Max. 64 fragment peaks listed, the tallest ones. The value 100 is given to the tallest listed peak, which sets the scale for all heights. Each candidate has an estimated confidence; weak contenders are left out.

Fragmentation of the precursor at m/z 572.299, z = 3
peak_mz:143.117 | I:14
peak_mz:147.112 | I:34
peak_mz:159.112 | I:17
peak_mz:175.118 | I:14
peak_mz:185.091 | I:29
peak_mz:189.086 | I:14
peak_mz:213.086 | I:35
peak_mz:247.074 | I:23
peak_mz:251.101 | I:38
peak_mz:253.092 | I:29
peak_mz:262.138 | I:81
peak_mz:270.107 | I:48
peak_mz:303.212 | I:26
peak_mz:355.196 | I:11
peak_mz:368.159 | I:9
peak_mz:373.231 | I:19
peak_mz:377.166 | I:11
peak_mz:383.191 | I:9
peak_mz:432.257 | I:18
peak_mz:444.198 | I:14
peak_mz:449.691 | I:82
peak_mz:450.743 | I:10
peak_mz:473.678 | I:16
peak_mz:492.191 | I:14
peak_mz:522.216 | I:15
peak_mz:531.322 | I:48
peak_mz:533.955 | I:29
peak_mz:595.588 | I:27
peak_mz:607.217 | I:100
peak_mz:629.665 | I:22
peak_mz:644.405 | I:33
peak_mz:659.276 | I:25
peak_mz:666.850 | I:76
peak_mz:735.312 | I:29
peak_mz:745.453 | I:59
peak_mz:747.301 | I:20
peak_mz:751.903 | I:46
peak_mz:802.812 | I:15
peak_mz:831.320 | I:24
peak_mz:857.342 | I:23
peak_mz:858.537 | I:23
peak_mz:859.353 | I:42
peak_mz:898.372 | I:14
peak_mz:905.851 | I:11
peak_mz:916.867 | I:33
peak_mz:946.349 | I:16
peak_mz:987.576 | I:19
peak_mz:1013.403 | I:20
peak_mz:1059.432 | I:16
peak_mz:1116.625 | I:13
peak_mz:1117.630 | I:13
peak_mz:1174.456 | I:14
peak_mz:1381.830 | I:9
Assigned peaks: y11++ (666.85); y6 (745.45); y4 (531.32); b3 (270.11); y13++ (751.90); b2 (213.09); y5 (644.41); a2 (185.09); y14+++ (533.96); y2 (303.21); b8 (857.34); y7 (858.54); y6++ (373.23); y8 (987.58); y3 (432.26); y1 (175.12); y9 (1116.63); y9 isotope (1117.63); a4 (355.20); b4 (383.19)
First choice: DPGLSEEELTIVEKR, probability 99%
Monoisotopic mass: 1713.8785 Da
Bond coverage: 13 of 14
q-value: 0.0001
Observed mass: 1713.875 Da
Stretches of unproven order: S5-E6

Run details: The material is from Mycolicibacterium smegmatis. Sample conditions: material: cells; genotype: ApeB-FLAG; treatment: anhydrotetracycline induction; dose: 10 ng/mL anhydrotetracycline; time: stationary phase (24 h); medium: Middlebrook 7H9 with 0.2% glycerol and 0.05% Tween 80; extract: anti-FLAG immunoprecipitation eluate. Protease: trypsin. The fragmentation method was HCD, and the measurements were made on Orbitrap Fusion Lumos.